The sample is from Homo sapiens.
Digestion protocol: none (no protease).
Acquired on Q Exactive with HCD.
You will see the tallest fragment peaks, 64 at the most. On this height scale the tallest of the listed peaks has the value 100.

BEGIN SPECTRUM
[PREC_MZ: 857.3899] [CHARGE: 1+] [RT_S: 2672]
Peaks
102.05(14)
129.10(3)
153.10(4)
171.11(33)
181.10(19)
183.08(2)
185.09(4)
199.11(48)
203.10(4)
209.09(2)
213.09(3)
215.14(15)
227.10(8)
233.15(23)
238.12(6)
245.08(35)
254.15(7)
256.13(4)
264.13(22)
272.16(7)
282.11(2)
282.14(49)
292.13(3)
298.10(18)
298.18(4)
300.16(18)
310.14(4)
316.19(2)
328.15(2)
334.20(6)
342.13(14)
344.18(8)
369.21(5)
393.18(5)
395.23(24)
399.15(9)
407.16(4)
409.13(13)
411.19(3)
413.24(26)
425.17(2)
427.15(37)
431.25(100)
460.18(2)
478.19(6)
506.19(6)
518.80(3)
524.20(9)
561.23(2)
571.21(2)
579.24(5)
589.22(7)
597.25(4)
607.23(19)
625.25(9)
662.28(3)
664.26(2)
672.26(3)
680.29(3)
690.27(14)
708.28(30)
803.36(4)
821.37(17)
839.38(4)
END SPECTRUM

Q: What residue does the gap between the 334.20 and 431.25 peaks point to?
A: The spacing comes out at 97.05. That corresponds to proline (P), residue mass 97.05.

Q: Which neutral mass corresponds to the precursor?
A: The value is 856.383 Da, the product of (m/z − 1.00728) and 1.

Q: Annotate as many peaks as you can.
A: 233.15: y2 +TL; 334.20: y3 +T; 431.25: y4 +P; 183.08: b2 +[-17.0265]-QA; 298.10: b3 +D; 427.15: b4 +E; 524.20: b5 +P; 625.25: b6 +T; 215.14: y2-H2O; 316.19: y3-H2O; 413.24: y4-H2O; 409.13: b4-H2O; 506.19: b5-H2O; 607.23: b6-H2O; 708.28: b7-H2O; 399.15: a4; 597.25: a6; 839.38: prec-H2O; 282.14: PTT-H2O internal; 300.16: PTT internal; 310.14: EPT-H2O internal; 328.15: EPT internal; 342.13: DEP internal; 102.05: imm. E

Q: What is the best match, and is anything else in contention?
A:
#1 [-17.0265]-QADEPTTL (99%)

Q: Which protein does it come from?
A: Aminoacyl tRNA synthase complex-interacting multifunctional protein 2 (AIMP2, Q13155), residues 94 to 101.

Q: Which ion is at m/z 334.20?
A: The peak at m/z 334.20 is y3: the last 3 residues (TTL), charge 1+.